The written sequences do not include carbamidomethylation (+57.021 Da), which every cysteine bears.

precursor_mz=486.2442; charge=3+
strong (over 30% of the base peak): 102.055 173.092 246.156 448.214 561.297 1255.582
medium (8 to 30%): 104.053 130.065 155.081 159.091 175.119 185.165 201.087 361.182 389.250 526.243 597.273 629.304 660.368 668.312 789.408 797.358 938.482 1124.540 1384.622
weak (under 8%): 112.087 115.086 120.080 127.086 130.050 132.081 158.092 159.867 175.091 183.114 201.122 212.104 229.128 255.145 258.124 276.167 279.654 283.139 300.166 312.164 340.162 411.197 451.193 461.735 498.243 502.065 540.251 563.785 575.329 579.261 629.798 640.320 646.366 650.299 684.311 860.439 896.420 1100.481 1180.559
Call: GPGGAWAAEVISN[Deamidated]AR
Confidence: confident
Modifications: deamidation on N13
Elemental formula: C63H97N19O21
Calculated monoisotopic mass: 1455.7106 Da
Precursor mass error: +0.1 ppm
Intensity explained: 68%
Protein match: Serum amyloid A-2 protein (SAA2, P0DJI9)
Residues: 66-80
Measured neutral mass: 1455.711 Da
Stretches of unproven order: G1-P2, G4-A5
Fragment ions: Imm-E at 102.06, Imm-R-NH3 at 112.09, a2 at 127.09, b2 at 155.08, y1-NH3 at 158.09, Imm-W at 159.09, AE-CO internal at 173.09, y1 at 175.12, IS-H2O internal at 183.11, AE internal at 201.09, IS internal at 201.12, b3 at 212.10, y2-NH3 at 229.13, y2 at 246.16, AW internal at 258.12, PGGA internal at 283.14, a5 at 312.16, b5 at 340.16, y3 at 361.18, y4 at 448.21, a6 at 498.24, b6 at 526.24, y5 at 561.30, b7-H2O at 579.26, b7 at 597.27, a8 at 640.32, b8-H2O at 650.30, y6 at 660.37, b8 at 668.31, y7 at 789.41, b9 at 797.36, y8 at 860.44, b10 at 896.42

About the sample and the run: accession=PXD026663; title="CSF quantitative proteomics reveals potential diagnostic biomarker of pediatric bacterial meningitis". Sample from Homo sapiens. The sample: material: cerebrospinal fluid. Peptides were generated by digestion with trypsin. Acquisition was done on Q Exactive. Note that fragments of known charge are reported as if singly charged.